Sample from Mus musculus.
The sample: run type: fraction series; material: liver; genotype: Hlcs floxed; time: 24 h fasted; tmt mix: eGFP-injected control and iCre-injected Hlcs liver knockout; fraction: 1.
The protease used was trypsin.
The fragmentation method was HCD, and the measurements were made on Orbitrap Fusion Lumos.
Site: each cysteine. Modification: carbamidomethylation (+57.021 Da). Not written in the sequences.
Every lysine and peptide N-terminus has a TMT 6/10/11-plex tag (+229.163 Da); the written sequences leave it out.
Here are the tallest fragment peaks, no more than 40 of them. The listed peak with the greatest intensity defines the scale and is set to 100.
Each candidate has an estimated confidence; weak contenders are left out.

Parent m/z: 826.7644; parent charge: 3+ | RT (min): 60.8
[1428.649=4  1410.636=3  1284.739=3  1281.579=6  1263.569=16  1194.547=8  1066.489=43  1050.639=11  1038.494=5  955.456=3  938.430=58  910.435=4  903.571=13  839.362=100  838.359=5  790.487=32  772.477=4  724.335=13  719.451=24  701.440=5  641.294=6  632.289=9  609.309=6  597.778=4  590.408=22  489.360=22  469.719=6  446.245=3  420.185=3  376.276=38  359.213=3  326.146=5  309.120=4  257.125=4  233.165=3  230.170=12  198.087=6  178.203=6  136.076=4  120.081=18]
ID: ESYDDVQQSFFLAETLK
Posterior probability: 0.99
Modified residues: only the fixed ones
Chemical formula: C107[13C]8H174N22[15N]2O36
Error: -0.7 ppm
Explained intensity: 89%
Bond coverage: 16 of 16
Precursor neutral mass: 2477.271 Da
Ions assigned:
ion	m/z
Imm-F	120.08
Imm-Y	136.08
whole tag	230.17
internal-QQ	257.13
b(1)	359.21
y(1)	376.28
b(2)	446.25
y(2)	489.36
y(3)	590.41
b(3)	609.31
y(4)-H2O	701.44
y(4)	719.45
b(4)	724.34
y(5)-H2O	772.48
y(5)	790.49
b(5)	839.36
y(6)	903.57
a(6)	910.44
b(6)	938.43
a(7)	1038.49
y(7)	1050.64
b(7)	1066.49
b(8)	1194.55
b(9)-H2O	1263.57
b(9)	1281.58
y(9)	1284.74
b(10)-H2O	1410.64
b(10)	1428.65